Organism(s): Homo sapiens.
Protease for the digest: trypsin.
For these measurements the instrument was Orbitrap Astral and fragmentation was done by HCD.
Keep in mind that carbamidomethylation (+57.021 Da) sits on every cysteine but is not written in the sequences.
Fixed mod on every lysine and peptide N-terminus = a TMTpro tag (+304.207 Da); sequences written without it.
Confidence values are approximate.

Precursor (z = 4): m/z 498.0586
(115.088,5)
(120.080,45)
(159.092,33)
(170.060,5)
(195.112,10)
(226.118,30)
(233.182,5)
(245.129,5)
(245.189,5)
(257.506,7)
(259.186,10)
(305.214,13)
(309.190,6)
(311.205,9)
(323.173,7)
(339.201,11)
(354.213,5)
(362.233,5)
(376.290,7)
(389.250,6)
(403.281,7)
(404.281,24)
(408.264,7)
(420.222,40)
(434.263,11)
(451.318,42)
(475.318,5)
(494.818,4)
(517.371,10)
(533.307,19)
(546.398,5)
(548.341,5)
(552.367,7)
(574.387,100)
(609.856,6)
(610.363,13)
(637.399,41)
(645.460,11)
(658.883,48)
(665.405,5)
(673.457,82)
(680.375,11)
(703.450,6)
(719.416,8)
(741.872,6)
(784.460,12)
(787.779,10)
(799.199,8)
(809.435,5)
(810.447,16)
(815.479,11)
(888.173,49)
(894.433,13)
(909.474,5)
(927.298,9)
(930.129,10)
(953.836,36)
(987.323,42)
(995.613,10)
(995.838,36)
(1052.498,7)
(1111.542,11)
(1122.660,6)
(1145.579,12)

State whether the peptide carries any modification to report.
No reportable modification.

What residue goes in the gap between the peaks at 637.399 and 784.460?
The gap comes to 147.061. The residue that fits is phenylalanine (F), residue mass 147.068.

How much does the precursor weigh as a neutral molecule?
1988.205 Da. Working: subtract the proton mass 1.00728 from the m/z, then multiply by 4.

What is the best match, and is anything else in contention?
VLGVPPPQIFWK
Assignment confidence: confident, 99%
Other contenders: none close

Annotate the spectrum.
451.318: y1 +K, 637.399: y2 +W, 784.460: y3 +F, 1122.660: y6 +PQI, 610.363: y7^2+ +P, 658.883: y8^2+ +P, 404.281: b1 +V, 517.371: b2 +L, 574.387: b3 +G, 673.457: b4 +V, 376.290: a1, 546.398: a3, 645.460: a4, 195.112: int PP, 226.118: int PQ, 323.173: int PPQ, 339.201: int PQI, 420.222: int PPPQ, 533.307: int PPPQI, 680.375: int PPPQIF, 120.080: imm. F, 159.092: imm. W, 305.214: intact tag

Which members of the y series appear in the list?
y1, y2, y3, y6, y7 and y8.

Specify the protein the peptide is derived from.
Palladin (PALLD, Q8WX93), residues 1257 to 1268.

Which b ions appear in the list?
b1, b2, b3 and b4.